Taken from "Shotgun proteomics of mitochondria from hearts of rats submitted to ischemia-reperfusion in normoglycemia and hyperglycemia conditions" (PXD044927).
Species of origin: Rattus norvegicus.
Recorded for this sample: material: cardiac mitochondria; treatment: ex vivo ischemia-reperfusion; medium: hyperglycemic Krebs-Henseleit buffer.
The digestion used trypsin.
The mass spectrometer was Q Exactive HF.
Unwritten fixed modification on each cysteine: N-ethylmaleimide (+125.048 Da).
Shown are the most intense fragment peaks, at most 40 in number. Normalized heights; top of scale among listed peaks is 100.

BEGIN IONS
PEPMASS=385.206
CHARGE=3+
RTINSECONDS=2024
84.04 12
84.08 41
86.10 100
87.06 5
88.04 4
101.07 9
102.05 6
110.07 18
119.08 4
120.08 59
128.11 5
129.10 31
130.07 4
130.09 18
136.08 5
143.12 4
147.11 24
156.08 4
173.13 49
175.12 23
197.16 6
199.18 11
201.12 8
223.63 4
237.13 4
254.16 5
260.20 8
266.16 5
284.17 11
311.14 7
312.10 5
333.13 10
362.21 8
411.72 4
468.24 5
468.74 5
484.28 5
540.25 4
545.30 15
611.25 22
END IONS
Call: SIQCLTVHK
Confidence in the match: almost certain
Monoisotopic mass: 1152.5961 Da
Bonds covered: 4 of 8
Source protein: WD repeat-containing protein 1 (Wdr1, Q5RKI0)
Location: 322-330
Organism: Rattus norvegicus
Stretches of unproven order: S1-I2, Q3-L5, T6-V7
Peaks accounted for:
- 84.04: immonium Q-NH3
- 84.08: immonium K-NH3
- 86.10: immonium L/I
- 101.07: immonium Q
- 110.07: immonium H
- 129.10: y(1)-H2O
- 130.09: y(1)-NH3
- 147.11: y(1)
- 173.13: a(2)
- 201.12: b(2)
- 237.13: internal VH
- 266.16: y(2)-H2O
- 284.17: y(2)
- 468.24: y(7)-H2O++
- 468.74: y(7)-NH3++
- 484.28: y(4)